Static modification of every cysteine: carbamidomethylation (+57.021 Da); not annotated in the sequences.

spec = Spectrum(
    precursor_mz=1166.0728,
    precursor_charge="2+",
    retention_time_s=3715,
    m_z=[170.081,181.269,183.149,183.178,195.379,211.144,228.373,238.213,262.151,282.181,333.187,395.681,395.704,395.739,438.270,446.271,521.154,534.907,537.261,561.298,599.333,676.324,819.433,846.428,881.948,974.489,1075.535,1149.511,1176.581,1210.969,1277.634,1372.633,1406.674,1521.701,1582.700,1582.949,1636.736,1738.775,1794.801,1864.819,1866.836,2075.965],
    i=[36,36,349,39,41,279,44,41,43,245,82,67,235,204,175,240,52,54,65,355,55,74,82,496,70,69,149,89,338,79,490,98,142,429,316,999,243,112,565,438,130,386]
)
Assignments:
y2 +SR 262.15
y3 +A 333.19
y4 +L 446.27
y5 +D 561.30
y6 +D 676.32
y8 +GL 846.43
y9 +Q 974.49
y10 +T 1075.54
y11 +T 1176.58
y12 +T 1277.63
y13 +E 1406.67
y14 +N[Deamidated] 1521.70
y15 +D 1636.74
y17 +GT 1794.80
y20 +PLA 2075.97
PL-CO internal 183.15
PL internal 211.14
PLA internal 282.18
Possible identities:
- GVVPLAGTDN[Deamidated]ETTTQGLDDLASR (99%)
Modifications: deamidation on N10; Elemental formula: C96H159N27O40; Theoretical neutral mass: 2330.1238 Da; Precursor error: +3.1 ppm; Explained intensity: 58%; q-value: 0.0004; Taxon: Schistosoma mansoni; Observed mass: 2330.131 Da

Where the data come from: The sample is from Schistosoma mansoni. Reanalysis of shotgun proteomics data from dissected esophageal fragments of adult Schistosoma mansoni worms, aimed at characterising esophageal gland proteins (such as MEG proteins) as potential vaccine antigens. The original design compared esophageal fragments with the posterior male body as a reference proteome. Conditions of this sample: material: esophageal fragment of adult worm; time: adult, 45 days after mouse infection. The enzyme used for digestion was trypsin. Instrument of acquisition: Q Exactive HF.